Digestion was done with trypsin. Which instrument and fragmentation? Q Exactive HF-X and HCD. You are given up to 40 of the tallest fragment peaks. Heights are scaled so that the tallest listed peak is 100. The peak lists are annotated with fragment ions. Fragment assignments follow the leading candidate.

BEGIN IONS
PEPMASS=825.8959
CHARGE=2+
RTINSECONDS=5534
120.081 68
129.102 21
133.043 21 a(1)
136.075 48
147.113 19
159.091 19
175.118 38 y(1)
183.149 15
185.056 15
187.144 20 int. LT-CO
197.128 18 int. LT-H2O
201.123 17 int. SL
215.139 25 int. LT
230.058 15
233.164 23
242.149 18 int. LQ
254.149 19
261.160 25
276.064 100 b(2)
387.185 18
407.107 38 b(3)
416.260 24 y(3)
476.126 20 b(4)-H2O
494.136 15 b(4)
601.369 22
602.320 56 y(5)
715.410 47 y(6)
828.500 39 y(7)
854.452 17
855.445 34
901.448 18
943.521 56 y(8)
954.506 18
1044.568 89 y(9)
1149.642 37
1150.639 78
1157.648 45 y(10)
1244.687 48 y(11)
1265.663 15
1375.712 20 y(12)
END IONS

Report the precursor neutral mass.
Neutral mass: 1649.777 Da; formula: (m/z − 1.00728) × 2.

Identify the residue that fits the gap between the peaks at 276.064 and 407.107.
The gap is 131.043, which matches methionine (M), residue mass 131.040.

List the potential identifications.
* C[Carbamidomethyl]DMSLTDLLGELQR (prob. 0.99)

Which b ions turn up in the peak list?
b2, b3 and b4.

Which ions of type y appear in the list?
y1, y3, y5, y6, y7, y8, y9, y10, y11 and y12.

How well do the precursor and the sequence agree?
A theoretical m/z of 825.8949 puts the error at +1.2 ppm.

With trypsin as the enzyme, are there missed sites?
It has none.